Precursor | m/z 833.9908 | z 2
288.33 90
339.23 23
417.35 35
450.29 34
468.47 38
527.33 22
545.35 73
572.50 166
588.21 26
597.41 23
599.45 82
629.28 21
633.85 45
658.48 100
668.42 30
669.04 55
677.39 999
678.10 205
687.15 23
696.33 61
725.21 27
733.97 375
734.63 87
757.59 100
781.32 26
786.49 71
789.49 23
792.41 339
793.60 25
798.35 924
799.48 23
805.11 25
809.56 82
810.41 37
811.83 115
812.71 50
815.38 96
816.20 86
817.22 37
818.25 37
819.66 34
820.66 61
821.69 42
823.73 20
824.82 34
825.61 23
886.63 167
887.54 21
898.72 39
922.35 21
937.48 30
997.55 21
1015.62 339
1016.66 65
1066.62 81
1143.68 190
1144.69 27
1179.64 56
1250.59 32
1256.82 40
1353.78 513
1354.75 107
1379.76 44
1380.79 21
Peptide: TVIPIKEEVLQEIR
Match confidence: tentative
Other contenders: TVIPLKEEVLQEIR [tentative]
The sequence fits with Ile and with Leu.
Ion assignments (best match): y11(2+) 677.39 | y11 1353.78 | y12(2+) 733.97 | y8 1015.62 | y9 1143.68 | y7 886.63 | y9(2+) 572.50 | y11 isotope 1354.75 | y5 658.48 | y6 757.59 | y2 288.33 | y4 545.35 | y8 isotope 1016.66 | b12 1379.76 | y10 1256.82 | y3 417.35 | y9 isotope 1144.69 | y4-H2O 527.33 | y7 isotope 887.54 | y8-H2O 997.55 | b12 isotope 1380.79

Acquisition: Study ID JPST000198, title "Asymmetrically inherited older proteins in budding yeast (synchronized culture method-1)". The material is from Saccharomyces cerevisiae. Sample conditions: material: daughter cells; treatment: alpha-factor synchronization; time: one cell cycle after G1 release; fraction: fraction 6. The protease used was trypsin. Note that the instrument was LTQ Orbitrap. MS2 resolution: low (0.5 m/z tolerance).